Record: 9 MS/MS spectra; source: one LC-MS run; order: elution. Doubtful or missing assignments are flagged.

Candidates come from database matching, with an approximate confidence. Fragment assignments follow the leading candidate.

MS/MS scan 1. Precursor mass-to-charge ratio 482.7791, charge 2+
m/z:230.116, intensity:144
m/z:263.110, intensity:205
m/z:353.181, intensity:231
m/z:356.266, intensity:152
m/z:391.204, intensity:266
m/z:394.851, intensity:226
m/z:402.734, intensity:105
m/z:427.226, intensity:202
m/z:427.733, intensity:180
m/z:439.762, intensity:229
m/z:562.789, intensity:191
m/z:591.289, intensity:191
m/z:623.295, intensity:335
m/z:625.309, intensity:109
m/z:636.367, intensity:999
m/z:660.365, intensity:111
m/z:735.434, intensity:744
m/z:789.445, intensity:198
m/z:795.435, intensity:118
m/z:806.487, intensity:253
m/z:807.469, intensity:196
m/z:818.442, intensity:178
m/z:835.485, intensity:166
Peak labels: y5 at 636.37, y6 +V at 735.43, y7 +A at 806.49, b3 +SAA at 230.12, b6 +VFD at 591.29, b8 +KV at 818.44, y3-H2O at 356.27, y7-NH3 at 789.45
Call: SAAVFDKVK [0.80] or something else [0.20]

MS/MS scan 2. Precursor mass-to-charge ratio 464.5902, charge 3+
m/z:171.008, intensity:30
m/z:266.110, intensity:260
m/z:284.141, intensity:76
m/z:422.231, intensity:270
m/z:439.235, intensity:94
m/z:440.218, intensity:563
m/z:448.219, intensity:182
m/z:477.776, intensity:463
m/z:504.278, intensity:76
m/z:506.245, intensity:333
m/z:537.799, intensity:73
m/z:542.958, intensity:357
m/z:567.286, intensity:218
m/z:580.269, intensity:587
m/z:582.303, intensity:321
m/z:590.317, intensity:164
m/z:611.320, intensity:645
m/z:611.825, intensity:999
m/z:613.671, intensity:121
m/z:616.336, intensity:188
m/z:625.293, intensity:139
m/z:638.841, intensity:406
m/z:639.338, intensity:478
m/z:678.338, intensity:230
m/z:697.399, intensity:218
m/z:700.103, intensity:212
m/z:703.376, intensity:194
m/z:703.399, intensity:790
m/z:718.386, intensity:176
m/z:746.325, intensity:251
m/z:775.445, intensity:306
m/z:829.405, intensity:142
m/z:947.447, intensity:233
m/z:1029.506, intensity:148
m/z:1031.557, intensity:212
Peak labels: none made
Call: not identified

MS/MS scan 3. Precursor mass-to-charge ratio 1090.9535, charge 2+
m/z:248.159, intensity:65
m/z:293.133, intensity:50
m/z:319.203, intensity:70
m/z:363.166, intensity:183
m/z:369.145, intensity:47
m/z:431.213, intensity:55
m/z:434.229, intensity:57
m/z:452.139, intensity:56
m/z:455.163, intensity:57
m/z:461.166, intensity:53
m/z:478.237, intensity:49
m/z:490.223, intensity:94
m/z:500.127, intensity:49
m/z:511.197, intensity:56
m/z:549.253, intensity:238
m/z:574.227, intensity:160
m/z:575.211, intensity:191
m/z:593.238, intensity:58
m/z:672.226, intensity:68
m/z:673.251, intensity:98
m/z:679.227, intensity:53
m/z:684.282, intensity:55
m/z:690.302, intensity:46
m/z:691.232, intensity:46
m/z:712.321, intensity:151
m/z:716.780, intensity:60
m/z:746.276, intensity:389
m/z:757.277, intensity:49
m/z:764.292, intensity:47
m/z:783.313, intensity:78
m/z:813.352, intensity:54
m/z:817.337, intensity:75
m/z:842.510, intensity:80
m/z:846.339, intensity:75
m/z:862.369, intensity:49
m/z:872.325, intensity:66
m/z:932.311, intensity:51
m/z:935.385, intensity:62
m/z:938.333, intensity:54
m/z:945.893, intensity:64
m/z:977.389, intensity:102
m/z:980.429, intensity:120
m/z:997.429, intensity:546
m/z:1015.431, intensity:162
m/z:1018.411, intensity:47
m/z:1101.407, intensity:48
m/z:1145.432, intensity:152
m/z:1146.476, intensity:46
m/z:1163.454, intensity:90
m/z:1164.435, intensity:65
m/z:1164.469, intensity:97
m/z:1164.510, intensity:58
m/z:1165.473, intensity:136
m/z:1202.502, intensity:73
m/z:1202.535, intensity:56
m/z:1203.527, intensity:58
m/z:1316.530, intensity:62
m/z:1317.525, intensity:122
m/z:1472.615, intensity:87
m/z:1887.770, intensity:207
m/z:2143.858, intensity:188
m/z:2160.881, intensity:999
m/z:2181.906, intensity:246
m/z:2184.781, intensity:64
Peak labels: none made
Call: not identified

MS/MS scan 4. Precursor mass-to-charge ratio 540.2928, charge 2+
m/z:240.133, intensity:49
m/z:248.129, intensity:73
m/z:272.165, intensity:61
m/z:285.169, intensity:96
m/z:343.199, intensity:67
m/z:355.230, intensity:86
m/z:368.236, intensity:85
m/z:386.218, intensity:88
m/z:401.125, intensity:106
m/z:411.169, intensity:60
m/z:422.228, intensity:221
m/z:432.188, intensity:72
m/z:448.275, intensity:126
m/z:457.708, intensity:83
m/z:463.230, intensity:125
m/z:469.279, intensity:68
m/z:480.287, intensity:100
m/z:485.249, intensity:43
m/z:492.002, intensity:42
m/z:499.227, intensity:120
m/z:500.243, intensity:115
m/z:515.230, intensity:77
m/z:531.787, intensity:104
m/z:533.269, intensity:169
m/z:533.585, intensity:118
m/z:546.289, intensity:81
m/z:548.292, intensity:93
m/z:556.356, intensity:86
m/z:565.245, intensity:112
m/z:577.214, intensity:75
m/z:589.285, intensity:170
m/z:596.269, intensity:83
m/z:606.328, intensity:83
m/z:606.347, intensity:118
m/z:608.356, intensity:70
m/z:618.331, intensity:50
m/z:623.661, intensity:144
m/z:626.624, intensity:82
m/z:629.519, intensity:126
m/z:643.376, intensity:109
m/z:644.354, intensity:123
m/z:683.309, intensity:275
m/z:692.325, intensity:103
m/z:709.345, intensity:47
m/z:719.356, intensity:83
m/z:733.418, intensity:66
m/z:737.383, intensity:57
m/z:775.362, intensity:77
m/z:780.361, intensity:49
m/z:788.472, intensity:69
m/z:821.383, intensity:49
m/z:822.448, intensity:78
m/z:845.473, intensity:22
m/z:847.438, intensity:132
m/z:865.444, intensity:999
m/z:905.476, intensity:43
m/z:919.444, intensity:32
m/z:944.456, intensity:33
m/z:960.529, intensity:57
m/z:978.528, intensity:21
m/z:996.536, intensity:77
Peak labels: y4 at 422.23, y6 +AL at 606.35, y7 +M at 737.38, y9 +GA at 865.44, y10 +L at 978.53, b3 +TLG at 272.17, b4 +A at 343.20, y9-H2O at 847.44, y10-H2O at 960.53, p-NH3^2+ at 531.79
Call: TLGAMALTSSK [0.90]
Modified residues: none
Molecular formula: C45H82N12O16S
Calculated monoisotopic mass: 1078.5692 Da
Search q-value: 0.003
From protein: 4-aminobutyrate aminotransferase (CHLRE_09g413750v5, A0A2K3DFW6)

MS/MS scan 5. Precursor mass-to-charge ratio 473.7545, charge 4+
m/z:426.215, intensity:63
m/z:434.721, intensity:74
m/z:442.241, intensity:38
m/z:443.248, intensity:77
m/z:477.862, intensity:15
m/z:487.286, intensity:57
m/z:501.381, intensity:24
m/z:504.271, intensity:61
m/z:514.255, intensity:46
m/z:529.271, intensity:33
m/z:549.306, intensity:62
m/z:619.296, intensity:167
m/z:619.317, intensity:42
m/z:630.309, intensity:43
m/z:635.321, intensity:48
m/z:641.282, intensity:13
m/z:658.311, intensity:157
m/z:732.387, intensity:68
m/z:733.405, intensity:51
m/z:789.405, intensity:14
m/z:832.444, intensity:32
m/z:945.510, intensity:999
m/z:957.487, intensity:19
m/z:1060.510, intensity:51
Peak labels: none made
Call: unknown

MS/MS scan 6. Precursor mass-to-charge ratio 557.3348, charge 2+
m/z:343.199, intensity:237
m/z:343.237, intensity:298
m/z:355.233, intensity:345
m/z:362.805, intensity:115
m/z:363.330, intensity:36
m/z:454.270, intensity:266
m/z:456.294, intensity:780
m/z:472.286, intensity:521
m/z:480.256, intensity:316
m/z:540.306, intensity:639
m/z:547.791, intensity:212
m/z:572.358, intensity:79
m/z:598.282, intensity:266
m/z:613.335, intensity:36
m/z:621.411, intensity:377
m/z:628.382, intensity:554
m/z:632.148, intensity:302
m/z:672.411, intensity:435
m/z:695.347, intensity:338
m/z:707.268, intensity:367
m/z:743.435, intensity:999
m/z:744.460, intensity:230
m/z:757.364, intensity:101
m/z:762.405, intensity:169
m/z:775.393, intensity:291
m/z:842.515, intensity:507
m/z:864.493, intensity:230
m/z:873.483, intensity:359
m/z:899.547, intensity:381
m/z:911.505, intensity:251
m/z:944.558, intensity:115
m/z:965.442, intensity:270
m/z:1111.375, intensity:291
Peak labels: none made
Call: no confident match

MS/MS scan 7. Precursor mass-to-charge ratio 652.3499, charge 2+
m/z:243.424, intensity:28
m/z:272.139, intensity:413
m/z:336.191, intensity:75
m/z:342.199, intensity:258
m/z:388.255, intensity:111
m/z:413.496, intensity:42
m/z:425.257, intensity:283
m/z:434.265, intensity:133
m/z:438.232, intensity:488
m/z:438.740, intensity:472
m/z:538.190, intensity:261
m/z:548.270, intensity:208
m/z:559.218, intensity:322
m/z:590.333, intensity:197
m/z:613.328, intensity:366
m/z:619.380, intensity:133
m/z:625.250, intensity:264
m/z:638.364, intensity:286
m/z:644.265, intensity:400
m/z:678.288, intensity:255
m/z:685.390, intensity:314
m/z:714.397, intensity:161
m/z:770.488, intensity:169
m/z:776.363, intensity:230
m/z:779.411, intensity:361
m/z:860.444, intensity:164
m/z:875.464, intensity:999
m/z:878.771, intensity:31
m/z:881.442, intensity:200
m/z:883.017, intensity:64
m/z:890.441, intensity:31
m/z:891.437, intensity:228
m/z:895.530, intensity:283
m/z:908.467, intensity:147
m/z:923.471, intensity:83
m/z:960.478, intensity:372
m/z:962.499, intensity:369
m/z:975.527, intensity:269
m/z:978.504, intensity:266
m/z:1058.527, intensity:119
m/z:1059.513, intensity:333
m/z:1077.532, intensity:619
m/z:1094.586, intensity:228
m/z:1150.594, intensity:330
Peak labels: y4 at 434.27, y8 at 875.46, y8^2+ at 438.23, y9 +S at 962.50, y10 +D at 1077.53, b3 +LLD at 342.20, y10-H2O at 1059.51
Call: LLDSPC[+57.0215]ALVTSK [0.80] or something else [0.20]

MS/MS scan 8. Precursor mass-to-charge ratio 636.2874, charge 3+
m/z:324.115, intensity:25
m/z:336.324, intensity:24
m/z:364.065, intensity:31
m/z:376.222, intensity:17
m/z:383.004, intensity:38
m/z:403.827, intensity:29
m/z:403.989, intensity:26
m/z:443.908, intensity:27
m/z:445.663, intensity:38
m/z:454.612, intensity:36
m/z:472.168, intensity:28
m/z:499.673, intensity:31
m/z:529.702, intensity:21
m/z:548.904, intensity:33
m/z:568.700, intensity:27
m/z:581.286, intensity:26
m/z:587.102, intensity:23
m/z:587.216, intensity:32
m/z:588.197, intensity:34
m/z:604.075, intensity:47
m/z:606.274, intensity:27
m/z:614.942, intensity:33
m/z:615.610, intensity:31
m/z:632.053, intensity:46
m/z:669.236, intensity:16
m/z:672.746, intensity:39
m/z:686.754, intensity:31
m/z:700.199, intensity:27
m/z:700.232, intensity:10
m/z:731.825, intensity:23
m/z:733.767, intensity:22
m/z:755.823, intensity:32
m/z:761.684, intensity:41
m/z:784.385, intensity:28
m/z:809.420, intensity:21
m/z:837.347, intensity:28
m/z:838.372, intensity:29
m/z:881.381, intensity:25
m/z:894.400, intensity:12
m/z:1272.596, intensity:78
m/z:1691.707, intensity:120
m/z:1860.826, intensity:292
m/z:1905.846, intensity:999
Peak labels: none made
Call: unknown

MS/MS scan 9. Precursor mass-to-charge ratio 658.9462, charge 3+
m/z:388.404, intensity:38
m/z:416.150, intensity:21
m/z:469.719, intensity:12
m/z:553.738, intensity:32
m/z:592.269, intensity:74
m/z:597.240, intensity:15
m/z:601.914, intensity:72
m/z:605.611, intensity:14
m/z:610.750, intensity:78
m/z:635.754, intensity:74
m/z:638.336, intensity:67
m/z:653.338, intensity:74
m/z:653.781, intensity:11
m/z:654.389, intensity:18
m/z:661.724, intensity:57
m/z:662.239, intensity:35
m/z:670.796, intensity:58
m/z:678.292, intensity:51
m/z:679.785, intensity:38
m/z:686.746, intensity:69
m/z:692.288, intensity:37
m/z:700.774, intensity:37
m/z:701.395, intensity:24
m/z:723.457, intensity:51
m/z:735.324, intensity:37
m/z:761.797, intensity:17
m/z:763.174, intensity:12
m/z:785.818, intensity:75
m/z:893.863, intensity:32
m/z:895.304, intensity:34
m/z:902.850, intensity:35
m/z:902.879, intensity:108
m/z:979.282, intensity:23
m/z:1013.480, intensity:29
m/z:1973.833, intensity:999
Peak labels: none made
Call: unknown

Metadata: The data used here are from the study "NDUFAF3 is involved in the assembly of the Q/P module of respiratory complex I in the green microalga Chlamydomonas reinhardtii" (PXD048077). Organism: Chlamydomonas reinhardtii. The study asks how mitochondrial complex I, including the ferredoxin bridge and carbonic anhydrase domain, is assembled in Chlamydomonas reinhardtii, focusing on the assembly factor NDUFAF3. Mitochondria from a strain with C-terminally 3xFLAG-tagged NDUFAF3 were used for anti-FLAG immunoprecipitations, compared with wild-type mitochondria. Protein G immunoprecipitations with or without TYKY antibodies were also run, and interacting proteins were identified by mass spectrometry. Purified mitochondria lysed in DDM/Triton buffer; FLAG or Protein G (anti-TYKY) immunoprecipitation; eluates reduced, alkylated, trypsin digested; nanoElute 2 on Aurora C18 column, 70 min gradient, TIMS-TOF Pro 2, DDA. The sample: material: purified mitochondria; extract: immunoprecipitation eluate. The enzyme used for digestion was trypsin. The instrument in this experiment was Q Exactive.